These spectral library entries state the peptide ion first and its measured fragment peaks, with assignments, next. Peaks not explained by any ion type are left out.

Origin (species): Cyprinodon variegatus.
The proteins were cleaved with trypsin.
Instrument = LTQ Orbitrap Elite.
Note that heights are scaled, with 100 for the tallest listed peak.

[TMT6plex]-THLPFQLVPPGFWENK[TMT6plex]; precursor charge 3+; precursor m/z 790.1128
101.07	19	imm(Q)
120.08	10	imm(F)
159.09	10	imm(W)
230.17	49	tag ion
302.15	16	internal-PGF
331.22	14	b1
373.19	15	internal-PFQ
376.27	10	y1
413.25	13	b5(2+)
440.28	9	a2
468.28	53	b2
477.27	15	b6(2+)
490.32	22	y2
553.36	16	a3
581.36	100	b3
619.36	21	y3
784.44	15	parent-NH3(3+)
805.44	17	y4
953.54	15	b6
1009.52	12	y6
1106.57	27	y7
1203.63	52	y8
Match probability: 0.99